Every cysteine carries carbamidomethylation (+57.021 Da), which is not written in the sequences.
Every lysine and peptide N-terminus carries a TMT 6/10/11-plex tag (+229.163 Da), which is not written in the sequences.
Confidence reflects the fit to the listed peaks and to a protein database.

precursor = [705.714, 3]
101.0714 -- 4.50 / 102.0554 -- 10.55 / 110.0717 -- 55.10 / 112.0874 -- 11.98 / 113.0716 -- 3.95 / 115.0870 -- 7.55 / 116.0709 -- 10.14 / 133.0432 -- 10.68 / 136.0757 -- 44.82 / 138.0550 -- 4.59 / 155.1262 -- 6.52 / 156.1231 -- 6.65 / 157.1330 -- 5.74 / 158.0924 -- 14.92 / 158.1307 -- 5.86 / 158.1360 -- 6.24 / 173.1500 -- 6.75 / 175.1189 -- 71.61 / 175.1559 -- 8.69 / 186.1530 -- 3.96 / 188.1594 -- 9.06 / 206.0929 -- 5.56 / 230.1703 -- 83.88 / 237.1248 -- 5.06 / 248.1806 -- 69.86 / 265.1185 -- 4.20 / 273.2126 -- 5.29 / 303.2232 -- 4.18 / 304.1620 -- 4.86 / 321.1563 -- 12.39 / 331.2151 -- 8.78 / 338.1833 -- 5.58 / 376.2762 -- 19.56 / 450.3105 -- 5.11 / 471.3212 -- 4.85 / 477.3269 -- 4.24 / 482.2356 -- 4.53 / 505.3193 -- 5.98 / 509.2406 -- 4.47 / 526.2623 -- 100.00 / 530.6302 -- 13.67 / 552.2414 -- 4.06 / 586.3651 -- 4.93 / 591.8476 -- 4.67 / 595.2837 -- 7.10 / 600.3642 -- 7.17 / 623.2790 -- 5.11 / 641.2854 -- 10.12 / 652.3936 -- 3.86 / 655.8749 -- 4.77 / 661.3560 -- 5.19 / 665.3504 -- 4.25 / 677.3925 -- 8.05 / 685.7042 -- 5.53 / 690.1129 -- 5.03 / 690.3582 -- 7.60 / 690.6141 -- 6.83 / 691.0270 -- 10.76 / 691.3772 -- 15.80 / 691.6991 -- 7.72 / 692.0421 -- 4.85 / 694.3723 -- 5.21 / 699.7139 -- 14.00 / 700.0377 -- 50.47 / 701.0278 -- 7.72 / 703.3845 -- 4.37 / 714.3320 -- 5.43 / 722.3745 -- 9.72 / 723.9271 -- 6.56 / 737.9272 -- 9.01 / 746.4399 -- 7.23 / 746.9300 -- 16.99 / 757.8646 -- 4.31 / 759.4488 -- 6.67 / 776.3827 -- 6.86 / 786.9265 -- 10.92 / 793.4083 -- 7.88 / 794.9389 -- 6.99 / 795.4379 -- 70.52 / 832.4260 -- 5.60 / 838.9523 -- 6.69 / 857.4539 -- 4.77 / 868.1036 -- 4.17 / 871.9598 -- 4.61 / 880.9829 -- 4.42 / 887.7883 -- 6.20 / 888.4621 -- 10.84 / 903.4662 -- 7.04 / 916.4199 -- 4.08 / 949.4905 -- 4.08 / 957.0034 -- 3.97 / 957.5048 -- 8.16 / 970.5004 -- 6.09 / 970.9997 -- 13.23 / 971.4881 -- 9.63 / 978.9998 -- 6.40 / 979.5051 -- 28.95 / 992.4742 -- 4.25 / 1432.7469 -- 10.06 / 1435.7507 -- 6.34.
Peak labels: y1 (175.1189), y2 (338.1833), y4 (526.2623), y5 (641.2854), y7 (916.4199), y11++ (714.3320), b1 (331.2151), b4++ (471.3212), b6++ (600.3642), b8++ (737.9272), b9++ (795.4379), b10++ (838.9523), b12++ (970.9997), y1-NH3 (158.0924), y2-NH3 (321.1563), y4-NH3 (509.2406), y5-H2O (623.2790), b6-NH3++ (591.8476), b7-NH3++ (655.8749), b9-NH3++ (786.9265), a1 (303.2232), parent-H2O+++ (699.7139), parent-NH3+++ (700.0377), Imm-Q (101.0714), Imm-E (102.0554), Imm-R-NH3 (112.0874), Imm-Y (136.0757), tag ion (230.1703)
Candidates, best first:
* TKPREEQFN(deam)STYR (prob. 0.99)
Mods: deamidation on N9 | Order taken from the database: P3-R4, Q7-F8

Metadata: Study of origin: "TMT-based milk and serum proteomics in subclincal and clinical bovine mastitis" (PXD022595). The sample was sourced from Bos taurus. Sample conditions: material: serum. The protease here was trypsin. The instrument was Q Exactive.